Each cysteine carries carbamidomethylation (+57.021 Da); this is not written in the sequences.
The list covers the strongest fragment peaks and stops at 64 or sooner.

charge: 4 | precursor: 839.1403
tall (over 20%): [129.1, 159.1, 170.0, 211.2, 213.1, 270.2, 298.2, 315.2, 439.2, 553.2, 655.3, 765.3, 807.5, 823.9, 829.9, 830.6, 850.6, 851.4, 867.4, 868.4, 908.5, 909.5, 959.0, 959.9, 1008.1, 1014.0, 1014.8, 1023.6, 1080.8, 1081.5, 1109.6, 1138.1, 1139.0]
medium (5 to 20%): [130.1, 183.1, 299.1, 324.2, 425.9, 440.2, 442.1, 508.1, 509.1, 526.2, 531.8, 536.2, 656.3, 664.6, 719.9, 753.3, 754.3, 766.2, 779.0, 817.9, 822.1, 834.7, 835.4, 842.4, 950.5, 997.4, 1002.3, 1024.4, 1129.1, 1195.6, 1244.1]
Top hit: WKPLLDNPDGGDETDSGTQSKDNEVEHLEK (prob. 0.99)
PTMs: none
Formula: C141H217N39O56
Intensity explained: 56%
Bond coverage: 16 of 29
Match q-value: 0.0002
Protein match: PNUTSDm protein (PNUTS, Q70HU3)
Neutral mass: 3352.532 Da
Stretches of unproven order: W1-K2, P3-N7, G11-D12, T18-Q19, S20-D22, N23-E24, H27-K30
Ion assignments: y1-H2O+ 129.1, imm(W) 159.1, b2-NH3+ 298.2, b2+ 315.2, y4+ 526.2, y5+ 655.3, y5+ M+1 656.3, y11++ 664.6, y6+ 754.3, y13++ 779.0, y14++ 807.5, y23+++ 829.9, precursor-H2O++++ 834.7, y15++ 851.4, b7+ 867.4, b7+ M+1 868.4, y16++ 908.5, y17++ 959.0, y8+ 997.4, b19++ or y28+++ 1014.0, y18++ 1023.6, y20++ 1109.6, y21-H2O++ 1129.1, y21++ 1138.1, y22++ 1195.6, y23++ 1244.1

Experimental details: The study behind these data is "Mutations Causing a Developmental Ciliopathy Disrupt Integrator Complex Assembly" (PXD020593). The study covers Drosophila melanogaster and Homo sapiens. The digest was prepared with trypsin. The instrument was Orbitrap Fusion. Fragments were measured at unit resolution, so match them within 0.5 m/z.